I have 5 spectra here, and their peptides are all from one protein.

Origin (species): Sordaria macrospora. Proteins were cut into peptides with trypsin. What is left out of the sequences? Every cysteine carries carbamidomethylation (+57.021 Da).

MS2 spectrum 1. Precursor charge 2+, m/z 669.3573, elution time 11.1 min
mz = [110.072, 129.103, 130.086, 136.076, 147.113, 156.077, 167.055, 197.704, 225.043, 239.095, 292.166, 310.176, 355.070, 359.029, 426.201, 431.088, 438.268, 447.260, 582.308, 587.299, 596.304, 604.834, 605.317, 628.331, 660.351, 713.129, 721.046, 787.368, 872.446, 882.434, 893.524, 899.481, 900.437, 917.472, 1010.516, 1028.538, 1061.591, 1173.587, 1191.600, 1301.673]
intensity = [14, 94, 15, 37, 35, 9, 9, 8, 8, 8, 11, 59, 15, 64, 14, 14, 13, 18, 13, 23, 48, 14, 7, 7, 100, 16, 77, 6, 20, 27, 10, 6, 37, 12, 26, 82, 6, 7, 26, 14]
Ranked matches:
#1 ESLDREGIKYK	0.99
Labelled peaks:
  129.103 y1-H2O
  130.086 y1-NH3
  136.076 immonium Y
  147.113 y1
  292.166 y2-H2O
  310.176 y2
  438.268 y3
  447.260 y7 2+
  587.299 b10-H2O 2+
  596.304 b10 2+
  604.834 y10 2+
  660.351 prec-H2O 2+
  872.446 a8
  882.434 b8-H2O
  893.524 y7
  900.437 b8
  1010.516 b9-H2O
  1028.538 b9
  1173.587 b10-H2O
  1191.600 b10

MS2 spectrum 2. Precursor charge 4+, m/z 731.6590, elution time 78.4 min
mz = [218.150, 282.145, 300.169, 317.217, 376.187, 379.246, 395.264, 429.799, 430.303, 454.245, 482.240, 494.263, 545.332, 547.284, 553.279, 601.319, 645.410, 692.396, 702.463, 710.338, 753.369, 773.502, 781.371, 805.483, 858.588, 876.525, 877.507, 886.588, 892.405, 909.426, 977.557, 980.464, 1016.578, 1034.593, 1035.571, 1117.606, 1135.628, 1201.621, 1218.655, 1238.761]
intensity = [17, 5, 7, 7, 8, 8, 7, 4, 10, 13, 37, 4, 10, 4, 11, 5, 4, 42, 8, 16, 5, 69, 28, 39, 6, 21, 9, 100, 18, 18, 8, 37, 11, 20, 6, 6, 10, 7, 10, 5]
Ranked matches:
#1 KLHPLIAIPTTAGTGSETTGTAIFDLVAK	0.99
Labelled peaks:
  218.150 y2
  317.217 y3
  376.187 int(IFD)
  379.246 b3
  395.264 int(PLIA)
  430.303 y4
  545.332 y5
  692.396 y6
  702.463 b6
  773.502 b7
  805.483 y7
  858.588 a8
  876.525 y8
  886.588 b8
  977.557 y9
  1016.578 y10-H2O
  1034.593 y10
  1117.606 y11-H2O
  1135.628 y11
  1218.655 y12-H2O
  1238.761 b12-H2O

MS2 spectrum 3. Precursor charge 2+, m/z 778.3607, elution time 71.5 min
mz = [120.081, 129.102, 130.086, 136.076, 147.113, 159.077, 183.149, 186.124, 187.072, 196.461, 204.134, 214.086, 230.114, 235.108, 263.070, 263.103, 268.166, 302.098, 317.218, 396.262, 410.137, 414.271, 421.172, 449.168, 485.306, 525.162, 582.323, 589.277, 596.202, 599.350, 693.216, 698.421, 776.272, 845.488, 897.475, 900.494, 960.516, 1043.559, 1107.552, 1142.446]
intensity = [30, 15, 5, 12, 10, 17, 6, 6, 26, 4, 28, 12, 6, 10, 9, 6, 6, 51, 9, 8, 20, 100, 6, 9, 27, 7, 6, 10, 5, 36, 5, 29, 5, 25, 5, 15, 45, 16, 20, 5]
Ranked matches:
#1 DADFM(ox)DFVNAPLGK	0.99
Labelled peaks:
  120.081 immonium F
  129.102 y1-H2O
  130.086 y1-NH3
  147.113 y1
  159.077 a2
  186.124 y2-H2O
  187.072 b2
  204.134 y2
  235.108 int(DF-CO)
  263.070 int(M(ox)D)
  263.103 int(DF)
  268.166 int(PLG)
  302.098 b3
  317.218 y3
  396.262 y4-H2O
  410.137 int(DFM(ox))
  414.271 y4
  421.172 a4
  449.168 b4
  485.306 y5
  525.162 int(DFM(ox)D)
  582.323 y6-NH3
  596.202 b5
  599.350 y6
  693.216 b6-H2O
  698.421 y7
  845.488 y8
  960.516 y9
  1107.552 y10
  1142.446 b10

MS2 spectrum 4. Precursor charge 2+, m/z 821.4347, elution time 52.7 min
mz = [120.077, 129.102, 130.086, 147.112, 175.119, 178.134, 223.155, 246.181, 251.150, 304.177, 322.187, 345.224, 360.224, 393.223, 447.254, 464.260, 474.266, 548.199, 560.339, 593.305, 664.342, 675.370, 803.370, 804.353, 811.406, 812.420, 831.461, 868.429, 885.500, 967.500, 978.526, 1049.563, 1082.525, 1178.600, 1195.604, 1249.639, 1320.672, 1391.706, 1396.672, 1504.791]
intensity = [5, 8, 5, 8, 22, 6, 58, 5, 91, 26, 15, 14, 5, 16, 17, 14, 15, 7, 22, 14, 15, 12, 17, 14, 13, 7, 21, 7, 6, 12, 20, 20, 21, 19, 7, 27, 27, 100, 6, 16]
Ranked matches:
#1 HLAAAEAFGVDISNVK	0.99
Labelled peaks:
  129.102 y1-H2O
  130.086 y1-NH3
  147.112 y1
  223.155 a2
  246.181 y2
  251.150 b2
  304.177 b3-H2O
  322.187 b3
  360.224 y3
  393.223 b4
  447.254 y4
  464.260 b5
  560.339 y5
  593.305 b6
  664.342 b7
  675.370 y6
  811.406 b8
  812.420 prec-H2O 2+
  831.461 y8
  868.429 b9
  967.500 b10
  978.526 y9
  1049.563 y10
  1082.525 b11
  1178.600 y11
  1195.604 b12
  1249.639 y12
  1320.672 y13
  1391.706 y14
  1396.672 b14
  1504.791 y15

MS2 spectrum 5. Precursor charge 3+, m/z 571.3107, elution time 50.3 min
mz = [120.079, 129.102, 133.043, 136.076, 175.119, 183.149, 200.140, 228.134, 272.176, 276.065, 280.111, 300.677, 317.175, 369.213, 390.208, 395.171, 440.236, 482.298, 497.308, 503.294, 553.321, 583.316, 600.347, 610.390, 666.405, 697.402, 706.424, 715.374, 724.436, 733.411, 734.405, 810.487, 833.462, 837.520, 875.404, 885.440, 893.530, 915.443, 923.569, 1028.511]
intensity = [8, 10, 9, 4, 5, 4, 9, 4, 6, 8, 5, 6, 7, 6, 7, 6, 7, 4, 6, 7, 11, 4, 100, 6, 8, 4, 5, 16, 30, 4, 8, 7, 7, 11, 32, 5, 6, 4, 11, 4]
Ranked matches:
#1 NLKPTLGICDPLNTR	0.99
Labelled peaks:
  133.043 immonium C(cam)
  175.119 y1
  200.140 a2
  228.134 b2
  276.065 int(CD)
  300.677 y5 2+
  369.213 int(PTLG)
  390.208 y3
  482.298 int(PTLGI)
  503.294 y4
  583.316 y5-NH3
  600.347 y5
  706.424 b7-H2O
  715.374 y6
  724.436 b7
  837.520 b8
  875.404 y7
Further peaks fit a co-eluting peptide: EPWIVGHNLLIAHGR/3 at m/z 571.32, with y4 440.236, y5 553.321, y6 666.405, y8 893.530

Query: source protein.
hydroxyacid-oxoacid transhydrogenase (SMACR_00662, A0A8S8ZY61).

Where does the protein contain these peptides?
ESLDREGIKYK (180-190), DADFMDFVNAPLGK (243-256), KLHPLIAIPTTAGTGSETTGTAIFDLVAK (263-291), NLKPTLGICDPLNTR (301-315), HLAAAEAFGVDISNVK (467-482).

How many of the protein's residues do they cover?
15% of the sequence (85 out of 559 residues).